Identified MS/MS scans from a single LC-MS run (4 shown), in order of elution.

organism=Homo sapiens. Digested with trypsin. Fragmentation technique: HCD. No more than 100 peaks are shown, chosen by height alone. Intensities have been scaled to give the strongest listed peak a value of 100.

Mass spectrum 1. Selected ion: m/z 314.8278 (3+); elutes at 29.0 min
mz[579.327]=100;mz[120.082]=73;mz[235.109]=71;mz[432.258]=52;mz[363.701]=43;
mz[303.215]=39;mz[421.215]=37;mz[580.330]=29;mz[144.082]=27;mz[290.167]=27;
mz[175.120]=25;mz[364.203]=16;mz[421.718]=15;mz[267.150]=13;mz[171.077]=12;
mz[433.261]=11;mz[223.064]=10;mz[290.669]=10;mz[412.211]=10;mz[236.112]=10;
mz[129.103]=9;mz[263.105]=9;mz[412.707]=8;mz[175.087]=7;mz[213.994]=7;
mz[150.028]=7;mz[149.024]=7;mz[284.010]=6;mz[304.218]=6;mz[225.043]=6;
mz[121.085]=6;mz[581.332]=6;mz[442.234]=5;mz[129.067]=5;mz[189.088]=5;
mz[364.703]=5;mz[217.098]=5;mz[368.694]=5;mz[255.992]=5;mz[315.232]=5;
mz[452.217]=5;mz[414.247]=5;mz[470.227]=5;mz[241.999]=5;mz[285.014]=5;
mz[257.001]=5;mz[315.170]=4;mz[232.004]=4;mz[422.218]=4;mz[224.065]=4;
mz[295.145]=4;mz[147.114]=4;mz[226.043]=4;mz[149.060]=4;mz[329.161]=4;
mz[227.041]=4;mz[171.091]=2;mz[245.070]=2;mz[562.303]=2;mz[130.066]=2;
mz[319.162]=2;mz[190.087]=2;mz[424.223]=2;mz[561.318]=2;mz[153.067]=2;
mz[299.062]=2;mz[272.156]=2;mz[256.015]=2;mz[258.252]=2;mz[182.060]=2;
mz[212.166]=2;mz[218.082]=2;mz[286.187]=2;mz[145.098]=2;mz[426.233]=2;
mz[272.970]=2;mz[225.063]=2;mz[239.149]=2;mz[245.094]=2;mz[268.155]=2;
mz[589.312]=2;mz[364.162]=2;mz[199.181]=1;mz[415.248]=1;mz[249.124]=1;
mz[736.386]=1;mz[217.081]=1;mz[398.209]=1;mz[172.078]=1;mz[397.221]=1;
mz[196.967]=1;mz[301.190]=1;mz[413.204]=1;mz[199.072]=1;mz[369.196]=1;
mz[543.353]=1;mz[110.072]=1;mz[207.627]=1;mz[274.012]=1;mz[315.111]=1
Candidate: TN[Deamidated]FFEKR 0.99
Ion assignments:
| m/z | ion |
|---|---|
| 175.120 | y1 |
| 303.215 | y2 |
| 432.258 | y3 |
| 579.327 | y4 |
| 290.167 | y4 2+ |
| 363.701 | y5 2+ |
| 421.215 | y6 2+ |
| 217.081 | b2 |
| 286.187 | y2-NH3 |
| 414.247 | y3-H2O |
| 207.627 | y3-H2O 2+ |
| 561.318 | y4-H2O |
| 562.303 | y4-NH3 |
| 412.211 | y6-H2O 2+ |
| 412.707 | y6-NH3 2+ |
| 199.072 | b2-H2O |
| 189.088 | a2 |
| 235.109 | int. N[Deamidated]F-CO |
| 263.105 | int. N[Deamidated]F |
| 267.150 | int. FF-CO |
| 295.145 | int. FF |
| 120.082 | imm. F |
| 121.085 | imm. F iso1 |
| 236.112 | int. N[Deamidated]F-CO iso1 |
| 268.155 | int. FF-CO iso1 |
| 290.669 | y4 2+ iso1 |
| 304.218 | y2 iso1 |
| 364.203 | y5 2+ iso1 |
| 364.703 | y5 2+ iso2 |
| 415.248 | y3-H2O iso1 |
| 421.718 | y6 2+ iso1 |
| 422.218 | y6 2+ iso2 |
| 433.261 | y3 iso1 |
| 580.330 | y4 iso1 |
| 581.332 | y4 iso2 |

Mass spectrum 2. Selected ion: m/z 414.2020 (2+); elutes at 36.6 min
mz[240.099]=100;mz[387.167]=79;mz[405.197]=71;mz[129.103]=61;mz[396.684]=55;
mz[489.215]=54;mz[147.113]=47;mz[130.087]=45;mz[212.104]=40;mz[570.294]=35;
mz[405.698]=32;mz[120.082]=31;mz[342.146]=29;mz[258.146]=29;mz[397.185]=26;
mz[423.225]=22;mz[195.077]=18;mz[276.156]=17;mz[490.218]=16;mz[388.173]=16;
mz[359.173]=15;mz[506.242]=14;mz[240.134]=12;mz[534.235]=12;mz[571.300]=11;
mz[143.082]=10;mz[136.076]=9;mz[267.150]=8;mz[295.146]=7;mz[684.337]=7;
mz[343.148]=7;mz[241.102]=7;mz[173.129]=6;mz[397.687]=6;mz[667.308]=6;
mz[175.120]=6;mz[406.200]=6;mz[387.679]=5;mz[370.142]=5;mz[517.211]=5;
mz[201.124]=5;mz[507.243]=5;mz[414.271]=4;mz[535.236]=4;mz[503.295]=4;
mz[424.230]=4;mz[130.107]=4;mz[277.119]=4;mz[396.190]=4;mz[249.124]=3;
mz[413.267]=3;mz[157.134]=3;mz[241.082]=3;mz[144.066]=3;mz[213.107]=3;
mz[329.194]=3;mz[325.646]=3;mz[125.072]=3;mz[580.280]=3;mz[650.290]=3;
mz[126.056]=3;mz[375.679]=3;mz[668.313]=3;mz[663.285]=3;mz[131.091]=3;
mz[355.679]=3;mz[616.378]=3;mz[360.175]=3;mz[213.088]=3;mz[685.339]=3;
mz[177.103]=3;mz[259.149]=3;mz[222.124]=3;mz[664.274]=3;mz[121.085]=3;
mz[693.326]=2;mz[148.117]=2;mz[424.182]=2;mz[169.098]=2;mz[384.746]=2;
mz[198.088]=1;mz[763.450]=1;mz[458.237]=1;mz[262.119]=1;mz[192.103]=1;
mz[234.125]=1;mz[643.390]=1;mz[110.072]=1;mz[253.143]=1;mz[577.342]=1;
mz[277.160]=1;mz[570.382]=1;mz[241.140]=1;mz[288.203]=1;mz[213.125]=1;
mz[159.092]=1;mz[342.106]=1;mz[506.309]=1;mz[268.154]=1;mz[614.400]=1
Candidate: [Acetyl]-TNFFEK 0.99
Ion assignments:
| m/z | ion |
|---|---|
| 147.113 | y1 |
| 276.156 | y2 |
| 423.225 | y3 |
| 570.294 | y4 |
| 684.337 | y5 |
| 144.066 | b1 |
| 129.103 | y1-H2O |
| 130.087 | y1-NH3 |
| 258.146 | y2-H2O |
| 667.308 | y5-NH3 |
| 240.099 | b2-H2O |
| 241.082 | b2-NH3 |
| 387.167 | b3-H2O |
| 534.235 | b4-H2O |
| 663.285 | b5-H2O |
| 405.197 | parent-H2O 2+ |
| 234.125 | int. NF-CO |
| 249.124 | int. FE-CO |
| 262.119 | int. NF |
| 267.150 | int. FF-CO |
| 277.119 | int. FE |
| 295.146 | int. FF |
| 120.082 | imm. F |
| 121.085 | imm. F iso1 |
| 130.107 | y1-H2O iso1 |
| 131.091 | y1-NH3 iso1 |
| 148.117 | y1 iso1 |
| 241.102 | b2-H2O iso1 |
| 259.149 | y2-H2O iso1 |
| 268.154 | int. FF-CO iso1 |
| 277.160 | y2 iso1 |
| 388.173 | b3-H2O iso1 |
| 405.698 | parent-H2O 2+ iso1 |
| 406.200 | parent-H2O 2+ iso2 |
| 424.230 | y3 iso1 |
| 535.236 | b4-H2O iso1 |
| 571.300 | y4 iso1 |
| 668.313 | y5-NH3 iso1 |
| 685.339 | y5 iso1 |

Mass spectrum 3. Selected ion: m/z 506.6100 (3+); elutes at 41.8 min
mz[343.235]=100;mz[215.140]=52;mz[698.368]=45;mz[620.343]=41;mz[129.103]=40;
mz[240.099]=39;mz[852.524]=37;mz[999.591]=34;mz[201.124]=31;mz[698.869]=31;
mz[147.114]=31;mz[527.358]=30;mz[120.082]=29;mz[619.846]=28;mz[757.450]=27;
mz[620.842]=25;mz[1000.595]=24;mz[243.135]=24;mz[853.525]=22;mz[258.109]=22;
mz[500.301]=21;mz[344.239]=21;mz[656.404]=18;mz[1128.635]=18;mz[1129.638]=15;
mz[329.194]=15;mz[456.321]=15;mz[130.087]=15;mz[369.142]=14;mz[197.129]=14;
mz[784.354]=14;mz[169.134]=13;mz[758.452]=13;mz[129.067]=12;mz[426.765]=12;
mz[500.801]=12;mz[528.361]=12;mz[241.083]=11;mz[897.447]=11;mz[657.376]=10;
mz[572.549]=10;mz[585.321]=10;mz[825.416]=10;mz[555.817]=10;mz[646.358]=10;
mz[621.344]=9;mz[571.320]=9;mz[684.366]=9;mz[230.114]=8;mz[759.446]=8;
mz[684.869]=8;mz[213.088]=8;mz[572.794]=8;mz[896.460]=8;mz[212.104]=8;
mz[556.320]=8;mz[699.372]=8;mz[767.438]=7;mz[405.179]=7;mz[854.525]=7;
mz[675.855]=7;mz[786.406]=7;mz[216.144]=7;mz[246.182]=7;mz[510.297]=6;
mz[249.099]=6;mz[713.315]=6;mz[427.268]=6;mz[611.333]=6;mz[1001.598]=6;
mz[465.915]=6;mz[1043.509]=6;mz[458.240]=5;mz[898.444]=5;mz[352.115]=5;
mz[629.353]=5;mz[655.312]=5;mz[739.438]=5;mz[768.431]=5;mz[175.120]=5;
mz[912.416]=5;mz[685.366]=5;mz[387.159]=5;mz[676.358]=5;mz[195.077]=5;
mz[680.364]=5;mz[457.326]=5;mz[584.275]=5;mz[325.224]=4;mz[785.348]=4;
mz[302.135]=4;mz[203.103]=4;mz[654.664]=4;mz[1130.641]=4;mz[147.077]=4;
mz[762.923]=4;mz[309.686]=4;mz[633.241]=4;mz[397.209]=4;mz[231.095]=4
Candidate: IEQ[Deamidated]EFLTEALPVK 0.90; or IEQEFLTEALPVK at M+1 0.05
Deamidation and a 13C precursor both add about 1 Da.
Ion assignments, assuming the first:
| m/z | ion |
|---|---|
| 147.114 | y1 |
| 246.182 | y2 |
| 343.235 | y3 |
| 456.321 | y4 |
| 527.358 | y5 |
| 656.404 | y6 |
| 757.450 | y7 |
| 243.135 | b2 |
| 129.103 | y1-H2O |
| 130.087 | y1-NH3 |
| 325.224 | y3-H2O |
| 739.438 | y7-H2O |
| 852.524 | y8-H2O |
| 426.765 | y8-H2O 2+ |
| 999.591 | y9-H2O |
| 500.301 | y9-H2O 2+ |
| 1128.635 | y10-H2O |
| 215.140 | a2 |
| 169.134 | int. PV-CO |
| 197.129 | int. PV |
| 302.135 | int. TEA |
| 120.082 | imm. F |
| 216.144 | a2 iso1 |
| 344.239 | y3 iso1 |
| 427.268 | y8-H2O 2+ iso1 |
| 457.326 | y4 iso1 |
| 500.801 | y9-H2O 2+ iso1 |
| 528.361 | y5 iso1 |
| 758.452 | y7 iso1 |
| 853.525 | y8-H2O iso1 |
| 854.525 | y8-H2O iso2 |
| 1000.595 | y9-H2O iso1 |
| 1001.598 | y9-H2O iso2 |
| 1129.638 | y10-H2O iso1 |
| 1130.641 | y10-H2O iso2 |

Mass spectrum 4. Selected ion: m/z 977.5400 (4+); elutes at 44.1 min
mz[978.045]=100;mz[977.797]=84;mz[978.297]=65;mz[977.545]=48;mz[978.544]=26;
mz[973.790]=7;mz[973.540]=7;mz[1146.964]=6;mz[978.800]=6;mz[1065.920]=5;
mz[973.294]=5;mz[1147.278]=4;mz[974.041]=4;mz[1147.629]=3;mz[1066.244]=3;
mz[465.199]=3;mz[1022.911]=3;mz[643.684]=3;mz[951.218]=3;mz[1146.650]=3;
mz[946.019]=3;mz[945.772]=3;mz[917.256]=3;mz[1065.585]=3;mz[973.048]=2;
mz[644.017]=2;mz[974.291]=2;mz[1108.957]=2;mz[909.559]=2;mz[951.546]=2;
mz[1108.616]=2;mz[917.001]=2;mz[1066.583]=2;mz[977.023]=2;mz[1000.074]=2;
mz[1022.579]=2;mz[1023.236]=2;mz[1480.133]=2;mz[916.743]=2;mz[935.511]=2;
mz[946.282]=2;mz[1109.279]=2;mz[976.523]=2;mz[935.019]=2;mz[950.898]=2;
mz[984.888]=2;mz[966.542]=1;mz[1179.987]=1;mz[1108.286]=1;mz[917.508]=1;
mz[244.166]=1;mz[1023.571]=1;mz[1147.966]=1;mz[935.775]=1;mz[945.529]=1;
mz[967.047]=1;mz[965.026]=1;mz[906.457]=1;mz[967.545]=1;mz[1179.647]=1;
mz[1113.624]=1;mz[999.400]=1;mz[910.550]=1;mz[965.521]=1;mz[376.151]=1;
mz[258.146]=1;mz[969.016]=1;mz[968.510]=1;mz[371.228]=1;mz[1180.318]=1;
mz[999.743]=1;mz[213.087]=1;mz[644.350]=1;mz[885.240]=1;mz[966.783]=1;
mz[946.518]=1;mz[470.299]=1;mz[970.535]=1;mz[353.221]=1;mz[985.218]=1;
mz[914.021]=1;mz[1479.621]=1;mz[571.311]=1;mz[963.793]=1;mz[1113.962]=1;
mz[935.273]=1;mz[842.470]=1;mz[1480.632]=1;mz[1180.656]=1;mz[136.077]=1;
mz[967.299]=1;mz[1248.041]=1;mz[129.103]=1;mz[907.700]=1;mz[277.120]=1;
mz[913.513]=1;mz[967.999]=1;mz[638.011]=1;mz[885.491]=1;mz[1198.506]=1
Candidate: GLSLVDKENTPPALSGTRVLASKTARRIFQEPTEPK 0.90
Ion assignments:
| m/z | ion |
|---|---|
| 244.166 | y2 |
| 571.311 | y5 |
| 1022.579 | y28 3+ |
| 1065.585 | y29 3+ |
| 1108.286 | y30 3+ |
| 1179.647 | y32 3+ |
| 935.019 | y34 4+ |
| 258.146 | b3 |
| 371.228 | b4 |
| 470.299 | b5 |
| 842.470 | b8 |
| 129.103 | y1-H2O |
| 885.491 | y15-H2O 2+ |
| 353.221 | b4-H2O |
| 973.048 | parent-H2O 4+ |
| 973.294 | parent-NH3 4+ |
| 977.545 | parent 4+ |
| 935.273 | y34 4+ iso1 |
| 973.540 | parent-NH3 4+ iso1 |
| 973.790 | parent-NH3 4+ iso2 |
| 974.041 | parent-NH3 4+ iso3 |
| 977.797 | parent 4+ iso1 |
| 978.045 | parent 4+ iso2 |
| 978.297 | parent 4+ iso3 |
| 1022.911 | y28 3+ iso1 |
| 1023.236 | y28 3+ iso2 |
| 1023.571 | y28 3+ iso3 |
| 1065.920 | y29 3+ iso1 |
| 1108.616 | y30 3+ iso1 |
| 1108.957 | y30 3+ iso2 |
| 1179.987 | y32 3+ iso1 |
| 1180.318 | y32 3+ iso2 |
| 1180.656 | y32 3+ iso3 |